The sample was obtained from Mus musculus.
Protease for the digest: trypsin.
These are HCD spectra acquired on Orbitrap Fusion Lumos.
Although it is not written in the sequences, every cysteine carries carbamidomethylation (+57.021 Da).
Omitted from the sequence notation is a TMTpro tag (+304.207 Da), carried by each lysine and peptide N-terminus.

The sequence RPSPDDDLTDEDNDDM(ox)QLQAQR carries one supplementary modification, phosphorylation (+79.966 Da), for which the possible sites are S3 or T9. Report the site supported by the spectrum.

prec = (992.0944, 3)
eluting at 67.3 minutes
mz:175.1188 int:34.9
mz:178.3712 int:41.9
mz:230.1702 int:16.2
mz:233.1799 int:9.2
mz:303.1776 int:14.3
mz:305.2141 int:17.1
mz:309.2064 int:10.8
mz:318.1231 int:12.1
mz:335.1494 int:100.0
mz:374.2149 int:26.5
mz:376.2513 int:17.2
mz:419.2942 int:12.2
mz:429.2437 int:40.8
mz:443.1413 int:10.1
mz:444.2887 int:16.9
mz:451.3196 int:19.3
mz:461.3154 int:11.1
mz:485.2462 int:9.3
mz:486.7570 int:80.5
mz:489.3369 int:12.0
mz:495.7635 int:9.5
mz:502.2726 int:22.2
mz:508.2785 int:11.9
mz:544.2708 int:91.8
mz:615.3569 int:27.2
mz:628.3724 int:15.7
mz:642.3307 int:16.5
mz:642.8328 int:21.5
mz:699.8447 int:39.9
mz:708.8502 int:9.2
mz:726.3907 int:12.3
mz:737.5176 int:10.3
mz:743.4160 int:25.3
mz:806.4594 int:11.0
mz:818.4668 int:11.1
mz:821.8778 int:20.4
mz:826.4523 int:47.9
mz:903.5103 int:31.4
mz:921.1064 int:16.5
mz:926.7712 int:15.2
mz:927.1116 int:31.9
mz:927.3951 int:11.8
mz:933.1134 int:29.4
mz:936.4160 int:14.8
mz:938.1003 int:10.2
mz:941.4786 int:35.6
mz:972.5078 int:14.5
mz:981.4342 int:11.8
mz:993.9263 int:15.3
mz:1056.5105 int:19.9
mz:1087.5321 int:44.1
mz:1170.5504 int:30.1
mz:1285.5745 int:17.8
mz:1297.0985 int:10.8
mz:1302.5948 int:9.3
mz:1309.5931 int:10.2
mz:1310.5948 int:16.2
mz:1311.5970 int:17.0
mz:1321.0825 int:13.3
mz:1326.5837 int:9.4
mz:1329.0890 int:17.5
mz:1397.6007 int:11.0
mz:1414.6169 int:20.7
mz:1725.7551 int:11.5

Judged by b_6++ at 486.7570, b_7++ at 544.2708 and b_7 at 1087.5321, the fit is to T9 and not to S3. The residue carrying it is T9: RPSPDDDLT(ph)DEDNDDM(ox)QLQAQR.

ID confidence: almost certain
Identified fragments:
| m/z | ion |
|---|---|
| 175.1188 | y_1 |
| 303.1776 | y_2 |
| 305.2141 | intact tag |
| 374.2149 | y_3 |
| 429.2437 | b_5++ |
| 443.1413 | int. PDDD |
| 461.3154 | b_1 |
| 485.2462 | y_4-NH3 |
| 486.7570 | b_6++ |
| 502.2726 | y_4 |
| 544.2708 | b_7++ |
| 615.3569 | y_5 |
| 628.3724 | b_3-NH3 |
| 642.3307 | b_9-H3PO4++ |
| 642.8328 | b_9-H3PO4++ 13C |
| 699.8447 | b_10-H3PO4++ |
| 726.3907 | y_6-NH3 |
| 743.4160 | y_6 |
| 821.8778 | b_12-H3PO4++ |
| 826.4523 | y_7-CH4SO |
| 936.4160 | b_14-H3PO4++ |
| 941.4786 | y_8-CH4SO |
| 972.5078 | b_6 |
| 993.9263 | b_15-H3PO4++ |
| 1056.5105 | y_9-CH4SO |
| 1087.5321 | b_7 |
| 1170.5504 | y_10-CH4SO |
| 1285.5745 | y_11-CH4SO |
| 1414.6169 | y_12-CH4SO |